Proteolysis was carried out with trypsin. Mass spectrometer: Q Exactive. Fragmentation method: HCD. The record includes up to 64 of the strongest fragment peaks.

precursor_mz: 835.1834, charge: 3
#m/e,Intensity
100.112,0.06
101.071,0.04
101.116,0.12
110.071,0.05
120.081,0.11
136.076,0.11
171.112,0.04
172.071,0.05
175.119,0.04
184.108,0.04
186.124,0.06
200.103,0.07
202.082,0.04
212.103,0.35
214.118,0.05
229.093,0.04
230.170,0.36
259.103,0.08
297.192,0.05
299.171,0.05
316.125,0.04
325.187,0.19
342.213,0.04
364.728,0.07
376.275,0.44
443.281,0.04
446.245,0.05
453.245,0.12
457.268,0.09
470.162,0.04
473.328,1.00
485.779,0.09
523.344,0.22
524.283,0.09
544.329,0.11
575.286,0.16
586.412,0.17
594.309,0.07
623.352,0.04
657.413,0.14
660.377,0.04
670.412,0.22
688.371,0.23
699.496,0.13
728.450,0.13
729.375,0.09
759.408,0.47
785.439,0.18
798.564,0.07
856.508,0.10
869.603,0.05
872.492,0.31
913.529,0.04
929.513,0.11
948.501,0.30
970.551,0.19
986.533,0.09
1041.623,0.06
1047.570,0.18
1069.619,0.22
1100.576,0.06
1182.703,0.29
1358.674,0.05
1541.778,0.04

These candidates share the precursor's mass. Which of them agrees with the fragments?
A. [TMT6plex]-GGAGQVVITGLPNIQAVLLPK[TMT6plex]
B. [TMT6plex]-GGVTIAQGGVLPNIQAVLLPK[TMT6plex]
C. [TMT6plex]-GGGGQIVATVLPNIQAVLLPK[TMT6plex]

Answer: B

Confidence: high
Assigned peaks:
ion	m/z
immonium Q	101.07
int(GGV)	214.12
cleaved tag	230.17
int(QAV)	299.17
int(LPN)	325.19
y1+	376.28
b3+	443.28
int(PNIQ)	453.25
y2+	473.33
int(PNIQA)	524.28
b4+	544.33
y3+	586.41
int(PNIQAV)	623.35
b5+	657.41
y4+	699.50
b6+	728.45
y5+	798.56
b7+	856.51
y6+	869.60
b8+	913.53
b9+	970.55
a10+	1041.62
b10+	1069.62
b11+	1182.70